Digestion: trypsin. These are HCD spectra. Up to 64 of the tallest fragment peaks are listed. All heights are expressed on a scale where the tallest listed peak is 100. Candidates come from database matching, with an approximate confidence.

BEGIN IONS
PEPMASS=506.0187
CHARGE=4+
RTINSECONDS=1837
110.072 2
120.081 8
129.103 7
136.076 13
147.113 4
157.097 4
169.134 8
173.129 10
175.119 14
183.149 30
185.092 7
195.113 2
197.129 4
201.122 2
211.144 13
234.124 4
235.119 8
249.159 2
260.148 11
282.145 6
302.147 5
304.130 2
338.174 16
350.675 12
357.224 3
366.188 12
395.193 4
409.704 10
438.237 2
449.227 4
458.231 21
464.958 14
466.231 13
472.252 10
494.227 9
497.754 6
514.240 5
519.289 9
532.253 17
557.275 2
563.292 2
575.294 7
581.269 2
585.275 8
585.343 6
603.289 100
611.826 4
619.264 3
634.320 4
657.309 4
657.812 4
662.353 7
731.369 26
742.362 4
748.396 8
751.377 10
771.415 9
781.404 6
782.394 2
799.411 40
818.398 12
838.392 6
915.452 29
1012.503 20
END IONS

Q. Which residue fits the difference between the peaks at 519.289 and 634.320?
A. The match is aspartate (D): gap 115.031, residue mass 115.027.

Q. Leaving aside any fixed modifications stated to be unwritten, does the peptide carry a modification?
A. None to report.

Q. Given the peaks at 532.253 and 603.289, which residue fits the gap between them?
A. Between the peaks lies a gap of 71.036, matching alanine (A), for which the residue mass is 71.037.

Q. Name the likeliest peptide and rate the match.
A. HPPAEAPVPIPPSPDTKDR
Confidence: almost certain
Close rivals: -

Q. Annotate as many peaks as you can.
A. imm H = 110.072, int(PS-CO) = 157.097, int(PV-CO) = 169.134, y1 = 175.119, int(PI-CO) = 183.149, int(PS) = 185.092, int(PP) = 195.113, int(PV) = 197.129, int(PI) = 211.144, b2 = 235.119, y4++ = 260.148, int(PPS) = 282.145, b6++ = 302.147, y9+++ = 338.174, b7++ = 350.675, y6++ = 366.188, int(PPAE) = 395.193, y7++ = 409.704, y8-H2O++ = 449.227, y8++ = 458.231, int(PPAEA) = 466.231, int(PPSPD) = 494.227, y9-H2O++ = 497.754, b5-H2O = 514.240, y4 = 519.289, b5 = 532.253, a6 = 575.294, b6-H2O = 585.275, b6 = 603.289, y11++ = 611.826, y5 = 634.320, y6 = 731.369, a8 = 771.415, b8-H2O = 781.404, b8 = 799.411, y7 = 818.398, y8 = 915.452, y9 = 1012.503

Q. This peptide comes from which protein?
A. Serine/threonine-protein kinase STK11 (STK11, Q15831), residues 313 to 331.

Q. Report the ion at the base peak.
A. The peak at m/z 603.289 is assigned to b6, which represents the first 6 residues (HPPAEA), charge 1+.

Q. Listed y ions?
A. y1, y4, y5, y6, y7, y8, y9 and y11.